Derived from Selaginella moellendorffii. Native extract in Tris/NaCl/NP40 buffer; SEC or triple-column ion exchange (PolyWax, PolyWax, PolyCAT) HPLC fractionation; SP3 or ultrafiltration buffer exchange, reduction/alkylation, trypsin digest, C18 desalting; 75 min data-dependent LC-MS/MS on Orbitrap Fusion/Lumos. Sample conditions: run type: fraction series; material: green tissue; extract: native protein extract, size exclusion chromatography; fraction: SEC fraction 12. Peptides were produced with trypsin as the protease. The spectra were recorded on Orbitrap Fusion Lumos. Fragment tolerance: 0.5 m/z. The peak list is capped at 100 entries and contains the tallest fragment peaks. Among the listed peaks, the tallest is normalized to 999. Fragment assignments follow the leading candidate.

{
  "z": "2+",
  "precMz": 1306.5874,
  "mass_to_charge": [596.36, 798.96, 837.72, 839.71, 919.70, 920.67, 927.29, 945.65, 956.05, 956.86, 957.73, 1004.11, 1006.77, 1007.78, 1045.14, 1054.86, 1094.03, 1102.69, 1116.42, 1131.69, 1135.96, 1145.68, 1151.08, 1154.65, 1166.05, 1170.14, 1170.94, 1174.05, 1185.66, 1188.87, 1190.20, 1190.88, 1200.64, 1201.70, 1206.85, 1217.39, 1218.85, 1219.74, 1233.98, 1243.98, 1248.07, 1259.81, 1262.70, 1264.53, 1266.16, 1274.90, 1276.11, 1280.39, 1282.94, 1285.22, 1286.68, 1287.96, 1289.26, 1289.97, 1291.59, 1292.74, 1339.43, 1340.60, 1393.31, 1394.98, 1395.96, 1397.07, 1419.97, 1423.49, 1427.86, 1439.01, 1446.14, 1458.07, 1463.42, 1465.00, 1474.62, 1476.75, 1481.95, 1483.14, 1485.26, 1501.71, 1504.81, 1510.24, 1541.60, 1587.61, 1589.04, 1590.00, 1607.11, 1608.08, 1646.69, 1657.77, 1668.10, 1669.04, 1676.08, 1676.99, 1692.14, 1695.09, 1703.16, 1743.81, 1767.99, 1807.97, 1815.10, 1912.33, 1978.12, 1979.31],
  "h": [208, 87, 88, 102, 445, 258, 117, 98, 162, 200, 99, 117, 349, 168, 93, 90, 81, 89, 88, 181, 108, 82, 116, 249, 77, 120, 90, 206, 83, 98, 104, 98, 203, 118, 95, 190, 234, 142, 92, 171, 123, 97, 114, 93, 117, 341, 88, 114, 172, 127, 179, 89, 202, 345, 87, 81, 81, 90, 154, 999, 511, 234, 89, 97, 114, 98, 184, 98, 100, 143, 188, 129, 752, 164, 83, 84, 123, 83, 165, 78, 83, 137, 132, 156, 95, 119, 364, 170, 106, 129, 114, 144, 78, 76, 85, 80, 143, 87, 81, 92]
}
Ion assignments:
mz,ion
596.36,y4
919.70,y7
1006.77,y8
1394.98,y11
1481.95,y12
1668.10,y13
1815.10,y14
1978.12,y15
945.65,b7
1131.69,b8
1200.64,b9-H2O
920.67,y7 13C
1007.78,y8 13C
1395.96,y11 13C
1483.14,y12 13C
1669.04,y13 13C
1979.31,y15 13C
First choice: EYVDQYM[+15.9949]WSPQYSPLIYEER
Estimated confidence: 0.90
Molecular formula: C120H166N26O38S
Error: +1.0 ppm
Bond coverage: 8 of 19
Observed mass: 2611.160 Da
Order not shown by the fragments: E1-Q5, P10-Y12, P14-I16, Y17-R20